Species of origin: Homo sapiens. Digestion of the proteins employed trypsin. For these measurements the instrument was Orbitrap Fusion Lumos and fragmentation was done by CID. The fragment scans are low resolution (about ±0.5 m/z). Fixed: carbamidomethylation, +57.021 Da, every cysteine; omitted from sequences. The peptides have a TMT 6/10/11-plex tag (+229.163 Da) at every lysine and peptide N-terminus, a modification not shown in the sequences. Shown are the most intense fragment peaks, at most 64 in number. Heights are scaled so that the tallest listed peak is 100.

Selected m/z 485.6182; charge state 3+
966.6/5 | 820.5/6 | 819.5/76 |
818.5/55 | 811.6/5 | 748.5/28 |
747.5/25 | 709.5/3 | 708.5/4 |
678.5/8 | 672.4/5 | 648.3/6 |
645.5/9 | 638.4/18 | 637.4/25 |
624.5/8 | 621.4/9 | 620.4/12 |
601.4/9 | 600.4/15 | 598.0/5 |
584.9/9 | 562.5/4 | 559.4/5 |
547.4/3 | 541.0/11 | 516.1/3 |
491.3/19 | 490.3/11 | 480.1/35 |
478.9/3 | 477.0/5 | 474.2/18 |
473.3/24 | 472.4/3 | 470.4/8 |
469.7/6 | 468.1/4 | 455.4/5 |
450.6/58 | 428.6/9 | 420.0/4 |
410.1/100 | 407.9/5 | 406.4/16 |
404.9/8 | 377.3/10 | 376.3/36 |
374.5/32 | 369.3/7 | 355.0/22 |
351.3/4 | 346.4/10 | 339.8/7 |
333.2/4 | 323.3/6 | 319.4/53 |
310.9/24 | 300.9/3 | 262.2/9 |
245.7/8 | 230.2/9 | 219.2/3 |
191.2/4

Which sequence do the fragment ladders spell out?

The uncharged mass of the precursor at m/z 485.6182 (3+) is 1453.833 Da.

Reading from the C-terminal end, the y series starts at water plus a proton (19.018):
y1 376.3: +357.3 = K(+229.16)
y2 490.3: +114.0 = N
y3 637.4: +147.1 = F
y4 708.5: +71.1 = A
Last y ion to whole peptide (MH+): 746.3 = perhaps C(+57.02) + K(+229.16), after taking off the terminal +229.16 (order unknown)

b series, N-terminal residue first, counted from a proton (1.007):
b ion 600.4: +599.4 = an unread stretch
b ion 747.5: +147.1 = F
b ion 818.5: +71.0 = A
(MH+ - H2O) less the final b ion: 618.3 = an unread stretch

Reading, N- to C-terminus: [gap 599.4]FAFNK (unresolved stretches are given as masses).

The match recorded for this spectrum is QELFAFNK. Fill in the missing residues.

599.4: [TMT6plex]-QEL, 599.348 by calculation
The whole peptide comes to 1453.833 Da, against 1453.833 measured.

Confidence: very strong
Peak annotations: 245.7 -> y2 2+, 319.4 -> y3 2+, 355.0 -> y4 2+, 374.5 -> b4 2+, 376.3 -> y1, 377.3 -> y1 13C, 410.1 -> b5 2+, 428.6 -> y5 2+, 472.4 -> y2-H2O, 473.3 -> y2-NH3, 490.3 -> y2, 600.4 -> b3, 620.4 -> y3-NH3, 637.4 -> y3, 708.5 -> y4, 747.5 -> b4, 818.5 -> b5